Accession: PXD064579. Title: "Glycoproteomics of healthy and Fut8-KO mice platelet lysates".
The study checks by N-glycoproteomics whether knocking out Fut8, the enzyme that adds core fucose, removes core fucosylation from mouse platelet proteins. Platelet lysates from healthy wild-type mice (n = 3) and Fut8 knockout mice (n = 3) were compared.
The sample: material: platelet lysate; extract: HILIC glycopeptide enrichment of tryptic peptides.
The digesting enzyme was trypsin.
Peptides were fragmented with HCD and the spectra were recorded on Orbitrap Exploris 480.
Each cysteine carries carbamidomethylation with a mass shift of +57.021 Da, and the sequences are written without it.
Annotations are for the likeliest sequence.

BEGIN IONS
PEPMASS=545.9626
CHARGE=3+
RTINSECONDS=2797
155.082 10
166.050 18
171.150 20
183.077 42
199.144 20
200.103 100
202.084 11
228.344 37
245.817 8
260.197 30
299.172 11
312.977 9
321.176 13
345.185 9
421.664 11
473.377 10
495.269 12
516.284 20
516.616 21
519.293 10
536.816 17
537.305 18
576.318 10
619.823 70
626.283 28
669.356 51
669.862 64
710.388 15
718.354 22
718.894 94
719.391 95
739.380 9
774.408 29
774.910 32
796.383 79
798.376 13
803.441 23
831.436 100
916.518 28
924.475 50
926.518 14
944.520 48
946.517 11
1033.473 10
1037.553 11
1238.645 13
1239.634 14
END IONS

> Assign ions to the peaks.
| m/z | ion |
|---|---|
| 321.176 | y3 +SSK |
| 626.283 | y6 +SMS |
| 739.380 | y7 +I |
| 796.383 | y8 +G |
| 924.475 | y9 +K |
| 1037.553 | y10 +L |
| 519.293 | y10 2+ |
| 576.318 | y11 2+ +N |
| 1238.645 | y12 +S |
| 619.823 | y12 2+ |
| 669.356 | y13 2+ +V |
| 718.894 | y14 2+ +V |
| 200.103 | b2 +AQ |
| 299.172 | b3 +V |
| 710.388 | y14-NH3 2+ |
| 774.408 | y15-NH3 2+ |
| 183.077 | b2-NH3 |
| 171.150 | internal-VV-CO |
| 199.144 | internal-VV |
| 202.084 | internal-SN |
| 669.862 | y13 2+ 13C |
| 719.391 | y14 2+ 13C |
| 774.910 | y15-NH3 2+ 13C |

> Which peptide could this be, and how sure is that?
AQVVSNLKGISMSSSK
Probability correct: 0.99

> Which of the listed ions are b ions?
b2 and b3.